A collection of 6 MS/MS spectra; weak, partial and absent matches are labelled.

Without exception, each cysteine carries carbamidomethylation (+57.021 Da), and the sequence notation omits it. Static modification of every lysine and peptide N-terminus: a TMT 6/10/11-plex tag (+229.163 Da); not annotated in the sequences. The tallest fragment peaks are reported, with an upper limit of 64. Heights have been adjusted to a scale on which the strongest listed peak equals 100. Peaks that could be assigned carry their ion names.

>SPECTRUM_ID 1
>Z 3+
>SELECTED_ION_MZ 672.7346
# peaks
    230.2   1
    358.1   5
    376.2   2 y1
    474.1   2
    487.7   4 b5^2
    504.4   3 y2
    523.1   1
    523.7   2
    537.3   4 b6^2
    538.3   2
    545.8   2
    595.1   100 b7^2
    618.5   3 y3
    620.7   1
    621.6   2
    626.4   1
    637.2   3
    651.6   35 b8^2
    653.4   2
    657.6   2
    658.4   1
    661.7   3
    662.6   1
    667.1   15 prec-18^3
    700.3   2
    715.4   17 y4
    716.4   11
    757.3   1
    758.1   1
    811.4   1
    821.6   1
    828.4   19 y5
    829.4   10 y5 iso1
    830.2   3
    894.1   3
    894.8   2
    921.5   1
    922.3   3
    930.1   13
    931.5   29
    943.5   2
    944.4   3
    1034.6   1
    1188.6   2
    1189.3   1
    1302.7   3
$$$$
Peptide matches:
1. GGKLCVDLPNQK (0.99)
Bonds covered: 7 of 11
Measured neutral mass: 2015.182 Da
Order taken from the database: G1-C5

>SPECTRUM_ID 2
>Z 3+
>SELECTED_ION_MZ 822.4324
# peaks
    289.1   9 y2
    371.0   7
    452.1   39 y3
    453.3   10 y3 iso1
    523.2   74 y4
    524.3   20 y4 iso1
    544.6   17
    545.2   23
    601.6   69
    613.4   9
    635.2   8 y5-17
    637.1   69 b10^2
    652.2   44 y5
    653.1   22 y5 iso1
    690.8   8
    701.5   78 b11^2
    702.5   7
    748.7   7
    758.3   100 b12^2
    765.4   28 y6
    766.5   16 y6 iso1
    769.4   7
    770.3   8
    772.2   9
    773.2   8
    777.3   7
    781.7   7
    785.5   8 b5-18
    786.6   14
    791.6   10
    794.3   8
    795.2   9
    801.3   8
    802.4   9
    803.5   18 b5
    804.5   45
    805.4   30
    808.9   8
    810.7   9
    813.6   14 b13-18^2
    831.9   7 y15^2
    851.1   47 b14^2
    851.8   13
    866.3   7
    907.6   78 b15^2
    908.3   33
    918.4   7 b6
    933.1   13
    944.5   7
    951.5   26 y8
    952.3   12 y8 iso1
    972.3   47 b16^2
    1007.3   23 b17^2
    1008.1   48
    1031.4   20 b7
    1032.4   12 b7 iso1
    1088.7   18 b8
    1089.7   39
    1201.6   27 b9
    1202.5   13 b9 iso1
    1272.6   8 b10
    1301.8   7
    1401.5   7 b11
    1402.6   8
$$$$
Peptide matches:
1. LM(+15.99)EALDLGIAEIEGLEAYNR (0.99)
Bonds covered: 13 of 19
Measured neutral mass: 2464.275 Da
Order taken from the database: L1-L5, E13-G14, N19-R20

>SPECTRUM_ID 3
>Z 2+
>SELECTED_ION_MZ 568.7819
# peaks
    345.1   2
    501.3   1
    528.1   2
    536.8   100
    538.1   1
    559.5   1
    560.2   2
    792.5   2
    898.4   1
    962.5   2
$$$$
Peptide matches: unassigned
Measured neutral mass: 1135.549 Da

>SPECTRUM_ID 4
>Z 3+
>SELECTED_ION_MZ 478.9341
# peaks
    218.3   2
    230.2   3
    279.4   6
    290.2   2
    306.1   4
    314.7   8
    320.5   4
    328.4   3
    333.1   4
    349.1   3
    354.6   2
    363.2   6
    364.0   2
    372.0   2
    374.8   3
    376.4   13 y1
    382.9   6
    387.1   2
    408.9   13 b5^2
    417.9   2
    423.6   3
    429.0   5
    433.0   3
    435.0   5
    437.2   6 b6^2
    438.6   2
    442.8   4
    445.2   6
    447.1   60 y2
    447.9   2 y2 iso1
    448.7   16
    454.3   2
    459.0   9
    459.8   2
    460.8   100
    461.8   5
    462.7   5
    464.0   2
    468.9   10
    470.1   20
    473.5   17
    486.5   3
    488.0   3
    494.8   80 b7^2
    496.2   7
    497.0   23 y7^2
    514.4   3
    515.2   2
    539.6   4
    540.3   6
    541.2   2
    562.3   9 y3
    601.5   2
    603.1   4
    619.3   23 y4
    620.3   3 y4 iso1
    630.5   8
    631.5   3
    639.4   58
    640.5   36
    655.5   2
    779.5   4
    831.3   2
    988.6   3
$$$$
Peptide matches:
1. RGNVCGDAK (0.99)
Bonds covered: 5 of 8
Measured neutral mass: 1433.780 Da
Order taken from the database: R1-G2, N3-C5

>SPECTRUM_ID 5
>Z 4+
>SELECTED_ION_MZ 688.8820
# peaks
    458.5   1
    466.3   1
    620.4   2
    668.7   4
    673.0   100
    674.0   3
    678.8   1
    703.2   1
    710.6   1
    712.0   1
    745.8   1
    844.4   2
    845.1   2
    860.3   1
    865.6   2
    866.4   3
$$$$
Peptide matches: not identified
Measured neutral mass: 2751.499 Da

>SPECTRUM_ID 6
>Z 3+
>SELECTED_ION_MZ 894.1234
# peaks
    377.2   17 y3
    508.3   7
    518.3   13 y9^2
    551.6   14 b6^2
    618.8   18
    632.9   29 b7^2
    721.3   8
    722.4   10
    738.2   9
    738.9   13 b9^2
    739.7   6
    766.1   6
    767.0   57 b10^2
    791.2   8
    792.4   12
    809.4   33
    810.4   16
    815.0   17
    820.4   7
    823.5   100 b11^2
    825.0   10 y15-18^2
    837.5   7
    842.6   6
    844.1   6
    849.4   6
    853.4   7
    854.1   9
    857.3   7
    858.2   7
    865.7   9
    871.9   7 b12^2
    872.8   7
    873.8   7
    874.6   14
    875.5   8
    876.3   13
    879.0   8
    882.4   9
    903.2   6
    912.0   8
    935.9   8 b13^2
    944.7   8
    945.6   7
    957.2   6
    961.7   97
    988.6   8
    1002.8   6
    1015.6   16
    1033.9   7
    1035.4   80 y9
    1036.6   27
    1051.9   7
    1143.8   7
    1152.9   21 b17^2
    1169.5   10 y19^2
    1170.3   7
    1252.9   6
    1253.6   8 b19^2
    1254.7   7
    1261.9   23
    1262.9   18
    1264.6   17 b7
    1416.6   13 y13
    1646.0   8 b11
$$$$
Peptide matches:
1. IGQKESYPNGIPQCGTDAMR (0.99)
Bonds covered: 10 of 19
Measured neutral mass: 2679.348 Da
Order taken from the database: G2-S6, P8-N9, C14-D17, A18-M19

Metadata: Species sampled: Saccharomyces cerevisiae. Yeast proteome changes during the heat shock response were quantified with TMT 2-plex labelling to assess the precision of peptide-level quantitation using multinotch MS3. Each labelled mix combines two conditions, was fractionated by basic-pH reversed-phase chromatography, and was analysed as a series of fractions; three such experiments were run. Fragments were measured at unit resolution, so match them within 0.5 m/z.